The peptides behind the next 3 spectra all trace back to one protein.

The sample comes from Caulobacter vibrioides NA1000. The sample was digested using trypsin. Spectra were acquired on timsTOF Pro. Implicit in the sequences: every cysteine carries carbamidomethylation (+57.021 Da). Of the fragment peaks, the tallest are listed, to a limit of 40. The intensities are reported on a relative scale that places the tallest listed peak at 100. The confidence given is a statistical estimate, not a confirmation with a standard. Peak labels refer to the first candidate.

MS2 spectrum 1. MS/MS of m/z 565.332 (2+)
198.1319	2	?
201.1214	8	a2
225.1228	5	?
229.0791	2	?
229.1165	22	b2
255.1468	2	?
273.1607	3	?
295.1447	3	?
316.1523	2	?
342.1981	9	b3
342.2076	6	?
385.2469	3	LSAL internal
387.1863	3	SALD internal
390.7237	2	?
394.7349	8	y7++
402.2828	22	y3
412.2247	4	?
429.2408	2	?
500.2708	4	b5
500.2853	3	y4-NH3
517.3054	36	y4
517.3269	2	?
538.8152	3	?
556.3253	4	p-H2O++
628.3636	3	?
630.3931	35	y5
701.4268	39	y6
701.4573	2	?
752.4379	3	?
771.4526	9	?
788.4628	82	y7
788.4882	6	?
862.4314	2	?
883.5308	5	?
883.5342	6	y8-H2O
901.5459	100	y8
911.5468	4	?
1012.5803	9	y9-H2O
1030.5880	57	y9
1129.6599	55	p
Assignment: VELSALDKVR (confident)

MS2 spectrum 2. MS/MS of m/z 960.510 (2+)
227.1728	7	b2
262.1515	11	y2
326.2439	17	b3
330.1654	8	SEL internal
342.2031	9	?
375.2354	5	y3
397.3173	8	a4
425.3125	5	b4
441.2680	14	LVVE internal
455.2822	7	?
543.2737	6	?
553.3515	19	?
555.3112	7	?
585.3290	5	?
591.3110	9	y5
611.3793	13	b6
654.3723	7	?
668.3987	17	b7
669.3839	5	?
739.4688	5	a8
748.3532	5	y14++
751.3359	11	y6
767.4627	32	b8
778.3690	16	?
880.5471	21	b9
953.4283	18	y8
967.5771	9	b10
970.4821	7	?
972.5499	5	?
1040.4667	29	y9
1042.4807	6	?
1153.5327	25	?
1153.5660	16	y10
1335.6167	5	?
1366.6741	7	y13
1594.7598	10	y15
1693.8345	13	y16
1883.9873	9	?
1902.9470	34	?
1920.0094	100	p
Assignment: ILVVEGGVLSTTCSELSR (confident)

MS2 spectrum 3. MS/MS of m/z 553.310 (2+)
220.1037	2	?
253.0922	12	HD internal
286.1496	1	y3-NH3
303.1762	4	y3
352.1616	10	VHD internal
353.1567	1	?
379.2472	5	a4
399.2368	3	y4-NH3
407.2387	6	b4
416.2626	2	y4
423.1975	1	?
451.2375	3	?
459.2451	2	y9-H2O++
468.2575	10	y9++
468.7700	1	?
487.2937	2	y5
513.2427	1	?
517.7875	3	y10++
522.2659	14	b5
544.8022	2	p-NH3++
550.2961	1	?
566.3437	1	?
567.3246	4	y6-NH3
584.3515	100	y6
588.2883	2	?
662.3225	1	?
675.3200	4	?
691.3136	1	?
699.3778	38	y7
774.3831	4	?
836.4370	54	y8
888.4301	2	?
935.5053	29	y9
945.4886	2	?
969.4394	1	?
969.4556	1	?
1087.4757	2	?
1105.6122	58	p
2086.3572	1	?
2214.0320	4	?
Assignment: AVVHDPALGAR (confident)

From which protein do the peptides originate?
Type I secretion protein CdzA, transmembrane ATPase/peptidase (cdzA, A0A0H3C646).

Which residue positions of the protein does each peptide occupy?
VELSALDKVR (92-101), AVVHDPALGAR (124-134), ILVVEGGVLSTTCSELSR (701-718).

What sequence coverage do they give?
39 of 726 amino acid residues (5%).